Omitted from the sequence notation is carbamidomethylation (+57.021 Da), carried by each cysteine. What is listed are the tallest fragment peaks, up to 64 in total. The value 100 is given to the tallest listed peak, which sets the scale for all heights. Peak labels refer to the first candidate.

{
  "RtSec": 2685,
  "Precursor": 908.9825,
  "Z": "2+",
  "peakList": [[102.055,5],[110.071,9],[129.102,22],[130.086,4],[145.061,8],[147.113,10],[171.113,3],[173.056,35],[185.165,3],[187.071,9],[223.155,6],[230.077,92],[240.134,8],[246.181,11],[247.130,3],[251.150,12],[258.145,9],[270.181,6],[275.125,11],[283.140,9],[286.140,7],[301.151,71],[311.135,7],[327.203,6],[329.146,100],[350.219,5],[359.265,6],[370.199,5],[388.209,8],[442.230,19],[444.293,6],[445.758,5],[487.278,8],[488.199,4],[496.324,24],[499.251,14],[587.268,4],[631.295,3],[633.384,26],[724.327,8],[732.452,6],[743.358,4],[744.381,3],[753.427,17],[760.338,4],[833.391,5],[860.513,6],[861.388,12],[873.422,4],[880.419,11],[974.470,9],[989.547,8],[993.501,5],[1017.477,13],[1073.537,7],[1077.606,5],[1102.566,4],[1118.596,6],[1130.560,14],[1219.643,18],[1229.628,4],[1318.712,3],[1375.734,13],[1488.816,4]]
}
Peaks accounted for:
ion	m/z
y1 +K	147.11
y2 +V	246.18
y3 +I	359.27
y4 +H	496.32
y5 +H	633.38
y6 +V	732.45
y7 +Q	860.51
y8 +E	989.55
y9 +E	1118.60
y10 +T	1219.64
y11 +V	1318.71
y12 +G	1375.73
y13 +I	1488.82
b1 +(+43.01)-E	173.06
b2 +G	230.08
b3 +V	329.15
b4 +I	442.23
b5 +G	499.25
y1-H2O	129.10
y1-NH3	130.09
b3-H2O	311.14
a1	145.06
a3	301.15
int(IG)	171.11
int(HI-CO)	223.16
int(GVT-H2O)	240.13
int(HH-CO)	247.13
int(HI)	251.15
int(GVT)	258.15
int(GVI)	270.18
int(HH)	275.13
int(GVIG)	327.20
int(HIV)	350.22
int(HHI)	388.21
int(VHHI)	487.28
int(TEEQ)	488.20
imm. E	102.06
imm. H	110.07
Sequence: (+43.01)-EGVIGVTEEQVHHIVK
Estimated confidence: high
Elemental formula: C79H129N23O26
Mass error: +1.4 ppm
Matched intensity: 78%
Backbone bonds with an ion: 15 of 15
Protein: SUN domain-containing protein 2 (SUN2, Q9UH99)
Residues: 518-533
Species: Homo sapiens
Observed mass: 1815.950 Da
Order taken from the database: none

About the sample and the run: Sample source (organism): Homo sapiens. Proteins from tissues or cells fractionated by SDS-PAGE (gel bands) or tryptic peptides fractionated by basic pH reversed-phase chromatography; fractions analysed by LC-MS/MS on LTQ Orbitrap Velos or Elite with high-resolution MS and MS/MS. Sample details: clinical group: histologically normal; time: adult; material: monocytes; extract: basic reversed-phase peptide fractionation; method: basic reversed-phase fractionation, LTQ Orbitrap Velos; fraction: 01. Digestion was done with trypsin. Method used for fragmentation: HCD.